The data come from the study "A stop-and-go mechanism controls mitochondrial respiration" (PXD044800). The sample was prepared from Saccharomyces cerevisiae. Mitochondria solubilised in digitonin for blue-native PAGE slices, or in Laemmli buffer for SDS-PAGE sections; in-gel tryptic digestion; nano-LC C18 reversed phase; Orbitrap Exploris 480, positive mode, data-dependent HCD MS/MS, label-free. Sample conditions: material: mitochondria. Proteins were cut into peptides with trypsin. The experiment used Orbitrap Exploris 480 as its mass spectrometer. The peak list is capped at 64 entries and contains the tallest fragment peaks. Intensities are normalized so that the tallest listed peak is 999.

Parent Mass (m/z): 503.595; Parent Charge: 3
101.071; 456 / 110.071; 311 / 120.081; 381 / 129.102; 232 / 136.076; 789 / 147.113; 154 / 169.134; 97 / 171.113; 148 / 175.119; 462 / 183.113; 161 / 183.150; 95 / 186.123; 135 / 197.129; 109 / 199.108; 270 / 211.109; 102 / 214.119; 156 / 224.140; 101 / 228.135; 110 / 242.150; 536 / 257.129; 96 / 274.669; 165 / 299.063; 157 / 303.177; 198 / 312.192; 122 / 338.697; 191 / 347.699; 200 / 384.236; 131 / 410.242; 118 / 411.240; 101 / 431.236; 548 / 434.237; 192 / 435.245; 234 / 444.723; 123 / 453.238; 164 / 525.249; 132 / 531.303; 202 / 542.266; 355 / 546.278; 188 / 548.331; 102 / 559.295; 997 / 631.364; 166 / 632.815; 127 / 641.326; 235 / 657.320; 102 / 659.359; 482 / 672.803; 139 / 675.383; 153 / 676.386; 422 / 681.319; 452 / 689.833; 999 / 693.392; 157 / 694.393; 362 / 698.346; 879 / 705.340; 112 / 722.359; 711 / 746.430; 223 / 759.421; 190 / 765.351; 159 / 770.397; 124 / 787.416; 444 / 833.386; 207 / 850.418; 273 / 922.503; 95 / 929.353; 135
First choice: LNRFQQYQQQR (very high, 99%)
Theoretical neutral mass: 1507.7644 Da; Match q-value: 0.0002; From protein: Rhomboid protein 1, mitochondrial (PCP1, P53259); Position in protein: 91-101; Species: Saccharomyces cerevisiae; Residues the ladder does not order: none
Identified fragments: 101.071 is Q immonium, 120.081 is F immonium, 136.076 is Y immonium, 175.119 is y1, 211.109 is b2-17, 228.135 is b2, 303.177 is y2, 384.236 is b3, 431.236 is y3, 531.303 is b4, 542.266 is y4-17, 546.278 is internal-NRFQ, 559.295 is y4, 631.364 is a5, 632.815 is y9-17^2, 641.326 is y9^2, 659.359 is b5, 689.833 is y10-17^2, 698.346 is y10^2, 722.359 is y5, 759.421 is a6, 770.397 is b6-17, 787.416 is b6, 833.386 is y6-17, 850.418 is y6